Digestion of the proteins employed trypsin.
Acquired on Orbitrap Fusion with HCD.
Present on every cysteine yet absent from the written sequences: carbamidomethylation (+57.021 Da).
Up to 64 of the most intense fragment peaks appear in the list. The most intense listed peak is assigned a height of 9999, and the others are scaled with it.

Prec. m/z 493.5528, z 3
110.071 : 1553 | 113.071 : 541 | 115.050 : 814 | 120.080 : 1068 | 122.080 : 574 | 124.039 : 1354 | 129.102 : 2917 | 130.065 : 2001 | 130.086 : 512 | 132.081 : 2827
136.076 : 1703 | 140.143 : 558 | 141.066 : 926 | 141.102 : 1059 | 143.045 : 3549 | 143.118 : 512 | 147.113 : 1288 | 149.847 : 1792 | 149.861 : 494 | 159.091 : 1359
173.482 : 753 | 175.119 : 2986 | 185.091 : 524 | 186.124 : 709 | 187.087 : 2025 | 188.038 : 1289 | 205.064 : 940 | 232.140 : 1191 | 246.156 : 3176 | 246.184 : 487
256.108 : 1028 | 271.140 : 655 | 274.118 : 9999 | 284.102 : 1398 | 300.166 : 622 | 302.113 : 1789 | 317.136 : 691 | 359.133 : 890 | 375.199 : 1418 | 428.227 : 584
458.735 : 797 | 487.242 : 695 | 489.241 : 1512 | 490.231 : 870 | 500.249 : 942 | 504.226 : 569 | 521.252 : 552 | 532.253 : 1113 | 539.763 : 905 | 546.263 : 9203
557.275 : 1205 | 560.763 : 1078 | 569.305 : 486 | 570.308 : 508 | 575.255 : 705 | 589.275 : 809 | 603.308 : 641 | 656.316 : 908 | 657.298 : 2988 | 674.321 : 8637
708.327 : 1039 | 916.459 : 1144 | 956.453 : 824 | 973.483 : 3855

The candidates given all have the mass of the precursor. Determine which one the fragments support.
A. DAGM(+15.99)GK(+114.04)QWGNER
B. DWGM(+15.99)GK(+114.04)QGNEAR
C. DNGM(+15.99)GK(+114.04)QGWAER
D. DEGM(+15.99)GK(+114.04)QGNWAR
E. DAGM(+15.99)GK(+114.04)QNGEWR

B = DWGM(+15.99)GK(+114.04)QGNEAR.

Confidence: near certain
Identified fragments: 159.091 Imm-W, 175.119 y1, 205.064 internal GM(+15.99), 246.156 y2, 274.118 a2, 284.102 b2-18, 300.166 internal GK(+114.04), 302.113 b2, 359.133 b3, 375.199 y3, 428.227 internal GK(+114.04)Q, 458.735 y7^2+, 487.242 y8^2+, 489.241 y4, 504.226 internal GM(+15.99)GK(+114.04), 546.263 y5, 557.275 y10-64^2+, 560.763 y9^2+, 589.275 y10^2+, 656.316 y6-18, 657.298 y6-17, 674.321 y6, 916.459 y7, 956.453 y8-17, 973.483 y8